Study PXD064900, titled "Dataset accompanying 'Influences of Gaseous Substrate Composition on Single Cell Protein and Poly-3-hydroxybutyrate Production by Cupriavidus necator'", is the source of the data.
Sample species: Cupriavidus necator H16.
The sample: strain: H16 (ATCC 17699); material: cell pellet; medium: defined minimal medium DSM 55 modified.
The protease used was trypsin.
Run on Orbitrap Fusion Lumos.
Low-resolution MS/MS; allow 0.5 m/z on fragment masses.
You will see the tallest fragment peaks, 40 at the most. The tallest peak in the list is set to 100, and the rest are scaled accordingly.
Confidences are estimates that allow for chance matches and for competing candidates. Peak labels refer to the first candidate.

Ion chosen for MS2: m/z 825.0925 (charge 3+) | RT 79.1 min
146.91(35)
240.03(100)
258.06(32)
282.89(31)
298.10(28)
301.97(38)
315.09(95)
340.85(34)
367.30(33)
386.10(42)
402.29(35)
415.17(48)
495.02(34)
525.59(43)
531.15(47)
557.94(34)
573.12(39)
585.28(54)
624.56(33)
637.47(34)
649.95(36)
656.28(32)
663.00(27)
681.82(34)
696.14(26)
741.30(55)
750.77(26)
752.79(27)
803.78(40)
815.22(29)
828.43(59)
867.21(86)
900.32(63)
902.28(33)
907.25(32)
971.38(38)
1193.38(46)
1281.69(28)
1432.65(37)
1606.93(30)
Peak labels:
146.91 → y1
315.09 → y3
386.10 → y4
585.28 → y6
741.30 → y8
828.43 → y9
803.78 → y19²⁺
1193.38 → y28²⁺
531.15 → b6
1432.65 → b17
752.79 → b18²⁺
298.10 → y3-NH3
867.21 → b21²⁺ or b10
Assignment: STDGVAPAPAAAPASAPAAASGVQAAPAK
Match probability: 55%
Also possible: STDGVAPAPAPASAPAAAAASGVQAAPAK (35%)
Different peptides fit this precursor.
Precursor neutral mass: 2472.256 Da